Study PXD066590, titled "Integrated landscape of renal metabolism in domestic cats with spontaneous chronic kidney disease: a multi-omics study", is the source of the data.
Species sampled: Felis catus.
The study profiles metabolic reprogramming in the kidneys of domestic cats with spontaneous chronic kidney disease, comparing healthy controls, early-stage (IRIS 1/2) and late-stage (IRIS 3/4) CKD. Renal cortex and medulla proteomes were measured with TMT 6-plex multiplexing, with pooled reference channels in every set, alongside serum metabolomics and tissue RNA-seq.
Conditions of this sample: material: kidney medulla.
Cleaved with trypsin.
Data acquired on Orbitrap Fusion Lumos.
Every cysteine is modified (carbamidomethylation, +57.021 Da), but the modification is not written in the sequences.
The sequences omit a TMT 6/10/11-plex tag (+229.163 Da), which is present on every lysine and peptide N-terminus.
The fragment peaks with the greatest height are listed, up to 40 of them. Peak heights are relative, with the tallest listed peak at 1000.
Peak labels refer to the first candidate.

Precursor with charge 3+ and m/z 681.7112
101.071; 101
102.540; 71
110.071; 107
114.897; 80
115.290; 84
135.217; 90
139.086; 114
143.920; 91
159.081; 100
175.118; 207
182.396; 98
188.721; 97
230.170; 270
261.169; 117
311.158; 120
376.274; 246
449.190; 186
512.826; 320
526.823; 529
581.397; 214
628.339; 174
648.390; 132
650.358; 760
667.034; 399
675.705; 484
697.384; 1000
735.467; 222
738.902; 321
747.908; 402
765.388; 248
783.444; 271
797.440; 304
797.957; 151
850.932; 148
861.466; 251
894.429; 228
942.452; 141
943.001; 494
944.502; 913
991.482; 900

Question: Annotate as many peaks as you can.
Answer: 697.384: b11++, 991.482: y8, 650.358: y5, 526.823: b8++, 675.705: precursor-H2O+++, 747.908: b12++, 738.902: b12-H2O++, 797.440: b13++, 230.170: cleaved tag, 861.466: b14++, 765.388: y6, 894.429: y7, 735.467: b5-NH3, 581.397: b3-NH3, 175.118: y1, 850.932: y15++, 101.071: immonium Q

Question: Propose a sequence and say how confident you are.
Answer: LVRPGTAQPEDTVQFR (prob. 99%)

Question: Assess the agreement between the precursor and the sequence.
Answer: Expected m/z 681.7110; deviation +0.3 ppm.

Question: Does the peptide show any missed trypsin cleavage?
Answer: Zero missed sites.

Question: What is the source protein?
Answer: Large ribosomal subunit protein uL23m (A0ABI7W6I8), residues 258 to 273 (other genes whose proteins hold it: 1).